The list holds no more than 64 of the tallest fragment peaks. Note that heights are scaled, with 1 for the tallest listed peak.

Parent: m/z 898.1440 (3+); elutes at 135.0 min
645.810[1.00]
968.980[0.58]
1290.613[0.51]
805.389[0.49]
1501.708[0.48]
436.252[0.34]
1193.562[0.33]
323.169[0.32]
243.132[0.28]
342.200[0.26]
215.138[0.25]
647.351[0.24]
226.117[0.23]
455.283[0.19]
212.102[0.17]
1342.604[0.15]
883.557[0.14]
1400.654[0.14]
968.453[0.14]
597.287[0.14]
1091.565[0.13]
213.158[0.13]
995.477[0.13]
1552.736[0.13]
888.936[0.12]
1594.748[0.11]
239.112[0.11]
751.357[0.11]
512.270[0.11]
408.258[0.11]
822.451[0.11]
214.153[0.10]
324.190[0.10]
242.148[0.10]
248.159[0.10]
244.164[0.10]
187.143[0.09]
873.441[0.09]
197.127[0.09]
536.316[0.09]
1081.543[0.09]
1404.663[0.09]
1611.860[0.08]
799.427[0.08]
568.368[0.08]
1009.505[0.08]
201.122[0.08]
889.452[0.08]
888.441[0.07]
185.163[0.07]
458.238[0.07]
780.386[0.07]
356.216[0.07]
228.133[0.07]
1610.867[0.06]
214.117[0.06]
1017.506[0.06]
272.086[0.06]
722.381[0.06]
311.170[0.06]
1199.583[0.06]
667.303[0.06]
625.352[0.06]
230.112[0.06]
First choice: EIVLLSTPPQLPNPPQYPQYQNR
Conf.: very high
Modified residues: none
Chemical formula: C123H190N32O36
Mass error: +3.0 ppm
Bond coverage: 11 of 22
Residues the ladder does not order: E1-I2, S6-T7, P8-L11, P15-Q16, P18-R23
Identified fragments:
645.810[1.00] y10++
968.980[0.58] y16++
1290.613[0.51] y10
805.389[0.49] y6
1501.708[0.48] y12
436.252[0.34] int PPQL
1193.562[0.33] y9
323.169[0.32] int PPQ
243.132[0.28] b2
342.200[0.26] b3
215.138[0.25] a2
647.351[0.24] int PPQLPN
226.117[0.23] int PQ
455.283[0.19] b4
212.102[0.17] int PN
1342.604[0.15] unassigned
883.557[0.14] unassigned
1400.654[0.14] unassigned
968.453[0.14] y7
597.287[0.14] y9++
1091.565[0.13] unassigned
213.158[0.13] int IV
995.477[0.13] unassigned
1552.736[0.13] unassigned
888.936[0.12] unassigned
1594.748[0.11] unassigned
239.112[0.11] unassigned
751.357[0.11] y12++
512.270[0.11] unassigned
408.258[0.11] unassigned
822.451[0.11] unassigned
214.153[0.10] int QL-CO
324.190[0.10] b3-H2O
242.148[0.10] int QL
248.159[0.10] unassigned
244.164[0.10] unassigned
187.143[0.09] unassigned
873.441[0.09] unassigned
197.127[0.09] unassigned
536.316[0.09] unassigned
1081.543[0.09] unassigned
1404.663[0.09] y11
1611.860[0.08] unassigned
799.427[0.08] unassigned
568.368[0.08] b5
1009.505[0.08] unassigned
201.122[0.08] int LS
889.452[0.08] unassigned
888.441[0.07] unassigned
185.163[0.07] int IV-CO
458.238[0.07] unassigned
780.386[0.07] unassigned
356.216[0.07] unassigned
228.133[0.07] unassigned
1610.867[0.06] unassigned
214.117[0.06] unassigned
1017.506[0.06] unassigned
272.086[0.06] unassigned
722.381[0.06] unassigned
311.170[0.06] unassigned
1199.583[0.06] unassigned
667.303[0.06] unassigned
625.352[0.06] unassigned
230.112[0.06] unassigned

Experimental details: The sample under study is from Sparus aurata. Sample details: material: skin mucus; treatment: hypoxia. Cleaved with trypsin. Measurements were performed with Q Exactive as the instrument.